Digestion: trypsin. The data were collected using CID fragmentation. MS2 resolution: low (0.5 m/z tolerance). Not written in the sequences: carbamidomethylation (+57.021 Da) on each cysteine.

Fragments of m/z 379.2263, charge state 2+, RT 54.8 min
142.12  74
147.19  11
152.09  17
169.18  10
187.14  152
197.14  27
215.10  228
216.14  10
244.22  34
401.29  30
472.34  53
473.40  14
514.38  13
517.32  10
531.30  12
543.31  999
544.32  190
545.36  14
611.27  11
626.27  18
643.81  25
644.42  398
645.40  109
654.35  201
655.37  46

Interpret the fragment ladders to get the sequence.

The precursor m/z of 379.2263 at charge 2+ translates to a neutral mass of 756.438 Da.

The y ladder begins at 19.018 (water plus a proton) and is read from the C-terminus:
y1 147.19: +128.17 = K/Q
y2 244.22: +97.03 = P
y4 472.34: +228.12 = a gap that could be D + L/I, or E + V, or M + P, or N + N
y5 543.31: +70.97 = A
y6 644.42: +101.11 = T
Beyond the last y ion, up to the whole peptide (MH+): 113.03 = L/I

For the b series, read from the N-terminus and start from a proton (1.007):
b2 215.10: +214.09 = a gap that could be D + V, or L/I + T
b? 401.29: +186.19 = a gap that could be W, or A + D, or E + G, or S + V
b? 514.38: +113.09 = L/I
Last b ion to whole peptide (MH+, less water): 225.05 = a gap that could be K/Q + P

From b 401.29, y 472.34 and the neutral mass: 115.18 = D

We match the spectrum to ITADLPK, calculated mass 756.438 Da. Caveat: nothing in these steps tells L from I or K from Q.

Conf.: secure
Peak labels: 147.19 is y1, 187.14 is a2, 197.14 is b2-H2O, 215.10 is b2, 244.22 is y2, 401.29 is b4, 472.34 is y4, 473.40 is y4 13C, 514.38 is b5, 543.31 is y5, 544.32 is y5 13C, 644.42 is y6, 645.40 is y6 13C